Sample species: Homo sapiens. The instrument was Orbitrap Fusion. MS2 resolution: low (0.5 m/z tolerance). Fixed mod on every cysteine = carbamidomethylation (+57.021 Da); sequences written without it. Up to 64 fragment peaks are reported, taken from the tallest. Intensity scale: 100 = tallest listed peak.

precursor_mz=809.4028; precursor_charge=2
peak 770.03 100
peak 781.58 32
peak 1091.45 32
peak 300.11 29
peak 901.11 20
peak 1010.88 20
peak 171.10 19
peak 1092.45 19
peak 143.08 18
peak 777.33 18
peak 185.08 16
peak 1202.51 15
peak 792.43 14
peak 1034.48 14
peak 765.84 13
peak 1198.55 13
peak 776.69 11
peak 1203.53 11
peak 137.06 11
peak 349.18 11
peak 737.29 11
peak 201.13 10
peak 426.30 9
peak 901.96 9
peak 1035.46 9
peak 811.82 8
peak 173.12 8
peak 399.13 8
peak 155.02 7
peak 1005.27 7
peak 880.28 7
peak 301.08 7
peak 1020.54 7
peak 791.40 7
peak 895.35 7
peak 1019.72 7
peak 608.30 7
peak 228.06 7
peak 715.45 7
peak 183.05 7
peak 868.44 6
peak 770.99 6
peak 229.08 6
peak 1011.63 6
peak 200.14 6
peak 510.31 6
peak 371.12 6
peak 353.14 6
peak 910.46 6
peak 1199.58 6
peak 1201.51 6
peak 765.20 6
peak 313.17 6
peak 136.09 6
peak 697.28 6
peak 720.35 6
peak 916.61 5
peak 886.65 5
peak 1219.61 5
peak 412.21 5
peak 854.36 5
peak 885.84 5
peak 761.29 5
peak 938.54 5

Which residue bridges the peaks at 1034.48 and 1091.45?
A gap of 56.97 fits glycine (G), residue mass 57.02.

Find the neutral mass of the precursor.
Neutral mass = 2 × (m/z − 1.00728) = 1616.791 Da.

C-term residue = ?
K = lysine.

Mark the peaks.
* 155.02 = y(1)
* 349.18 = y(3)
* 608.30 = y(6)
* 737.29 = y(7)
* 1034.48 = y(10)
* 1091.45 = y(11)
* 1219.61 = y(12)
* 171.10 = b(2)
* 300.11 = b(3)
* 399.13 = b(4)
* 137.06 = y(1)-H2O
* 720.35 = y(7)-NH3
* 1201.51 = y(12)-H2O
* 1202.51 = y(12)-NH3
* 510.31 = b(5)-NH3
* 143.08 = a(2)
* 371.12 = a(4)
* 1035.46 = y(10) M+1
* 1092.45 = y(11) M+1
* 1203.53 = y(12)-NH3 M+1

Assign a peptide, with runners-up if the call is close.
AVEVQGPSLESGDHGK(+8)
Confidence: 99%

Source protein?
Neuroblast differentiation-associated protein AHNAK (AHNAK, Q09666), residues 288 to 303.

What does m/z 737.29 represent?
The signal at m/z 737.29 is annotated y(7): the last 7 residues (ESGDHGK), charge 1+.

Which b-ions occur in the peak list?
b2, b3 and b4.

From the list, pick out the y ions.
y1, y3, y6, y7, y10, y11 and y12.